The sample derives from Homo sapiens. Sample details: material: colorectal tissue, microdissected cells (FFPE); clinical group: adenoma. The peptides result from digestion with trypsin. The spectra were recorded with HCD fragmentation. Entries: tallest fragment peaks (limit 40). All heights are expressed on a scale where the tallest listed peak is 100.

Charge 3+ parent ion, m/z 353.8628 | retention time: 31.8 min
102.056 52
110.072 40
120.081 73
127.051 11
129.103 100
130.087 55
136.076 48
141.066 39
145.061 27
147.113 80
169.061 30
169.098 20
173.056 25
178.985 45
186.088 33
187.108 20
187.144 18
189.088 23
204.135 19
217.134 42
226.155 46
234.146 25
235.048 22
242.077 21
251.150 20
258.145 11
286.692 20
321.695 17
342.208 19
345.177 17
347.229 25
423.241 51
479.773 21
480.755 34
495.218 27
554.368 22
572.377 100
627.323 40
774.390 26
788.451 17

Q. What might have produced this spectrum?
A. VDGSEPKLSK
Match probability: 99%

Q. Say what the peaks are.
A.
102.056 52 imm(E)
110.072 40 n/a
120.081 73 n/a
127.051 11 n/a
129.103 100 y1-H2O
130.087 55 y1-NH3
136.076 48 n/a
141.066 39 n/a
145.061 27 n/a
147.113 80 y1
169.061 30 n/a
169.098 20 n/a
173.056 25 n/a
178.985 45 n/a
186.088 33 n/a
187.108 20 a2
187.144 18 n/a
189.088 23 n/a
204.135 19 n/a
217.134 42 n/a
226.155 46 n/a
234.146 25 y2
235.048 22 n/a
242.077 21 n/a
251.150 20 n/a
258.145 11 n/a
286.692 20 y5^2+
321.695 17 n/a
342.208 19 y6-H2O^2+
345.177 17 n/a
347.229 25 y3
423.241 51 y8^2+
479.773 21 n/a
480.755 34 y9^2+
495.218 27 n/a
554.368 22 y5-H2O
572.377 100 y5
627.323 40 n/a
774.390 26 n/a
788.451 17 y7